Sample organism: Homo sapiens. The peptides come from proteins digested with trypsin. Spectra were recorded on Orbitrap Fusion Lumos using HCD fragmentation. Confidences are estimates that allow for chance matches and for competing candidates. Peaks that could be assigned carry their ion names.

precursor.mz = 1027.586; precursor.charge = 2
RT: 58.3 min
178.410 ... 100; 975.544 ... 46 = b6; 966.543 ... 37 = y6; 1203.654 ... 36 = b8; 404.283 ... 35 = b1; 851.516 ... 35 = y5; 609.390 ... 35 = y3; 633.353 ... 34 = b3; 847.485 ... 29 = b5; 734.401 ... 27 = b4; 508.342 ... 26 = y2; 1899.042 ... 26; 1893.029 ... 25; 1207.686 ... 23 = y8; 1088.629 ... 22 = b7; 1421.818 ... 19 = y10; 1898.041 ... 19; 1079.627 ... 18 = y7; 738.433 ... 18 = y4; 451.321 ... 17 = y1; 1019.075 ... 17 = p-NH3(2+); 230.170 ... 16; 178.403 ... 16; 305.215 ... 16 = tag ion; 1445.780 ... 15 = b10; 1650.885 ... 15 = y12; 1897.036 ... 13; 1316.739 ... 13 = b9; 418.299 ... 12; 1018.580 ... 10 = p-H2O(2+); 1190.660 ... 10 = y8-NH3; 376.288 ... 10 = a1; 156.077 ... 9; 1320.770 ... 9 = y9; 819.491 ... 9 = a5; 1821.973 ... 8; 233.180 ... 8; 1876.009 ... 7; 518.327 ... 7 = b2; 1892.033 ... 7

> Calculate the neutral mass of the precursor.
The value is 2053.157 Da, the product of (m/z − 1.00728) and 2.

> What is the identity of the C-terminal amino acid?
Residue: lysine (K).

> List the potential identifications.
[+304.2071]-VNDTIQIDLETGK[+304.2071]
Confidence in the match: 0.99
Alternative assignments: none in contention

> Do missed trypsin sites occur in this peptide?
None.

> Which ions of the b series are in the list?
b1, b2, b3, b4, b5, b6, b7, b8, b9 and b10.

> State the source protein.
Small ribosomal subunit protein eS4, X isoform (RPS4X, P62701), residues 156 to 168.

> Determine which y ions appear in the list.
y1, y2, y3, y4, y5, y6, y7, y8, y9, y10 and y12.